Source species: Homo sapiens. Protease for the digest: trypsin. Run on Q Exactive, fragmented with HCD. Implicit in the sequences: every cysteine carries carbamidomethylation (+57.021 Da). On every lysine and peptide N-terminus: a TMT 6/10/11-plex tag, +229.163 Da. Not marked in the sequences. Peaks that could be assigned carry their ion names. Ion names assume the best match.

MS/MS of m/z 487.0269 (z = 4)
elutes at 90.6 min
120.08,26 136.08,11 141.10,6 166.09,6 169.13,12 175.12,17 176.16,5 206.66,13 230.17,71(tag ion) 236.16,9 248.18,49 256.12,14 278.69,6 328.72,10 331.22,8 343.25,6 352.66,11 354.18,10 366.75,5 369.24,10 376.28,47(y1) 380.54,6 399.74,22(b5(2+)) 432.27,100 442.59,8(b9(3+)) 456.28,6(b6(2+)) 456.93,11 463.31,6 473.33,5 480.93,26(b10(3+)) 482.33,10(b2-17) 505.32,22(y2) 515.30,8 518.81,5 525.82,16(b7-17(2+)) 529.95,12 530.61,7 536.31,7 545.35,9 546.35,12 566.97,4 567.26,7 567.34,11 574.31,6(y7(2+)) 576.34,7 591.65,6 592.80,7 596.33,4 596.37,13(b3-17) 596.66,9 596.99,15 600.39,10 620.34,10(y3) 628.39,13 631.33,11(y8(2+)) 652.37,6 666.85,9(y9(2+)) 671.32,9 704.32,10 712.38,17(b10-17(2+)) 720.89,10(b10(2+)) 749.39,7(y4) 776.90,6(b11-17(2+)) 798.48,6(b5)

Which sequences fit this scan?
1. RINANIREEDEK, 99%

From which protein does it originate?
Anaphase-promoting complex subunit 2 (ANAPC2, Q9UJX6), residues 569 to 580.

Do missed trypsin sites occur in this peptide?
The chain stayed uncut after R1 and R7, which makes 2.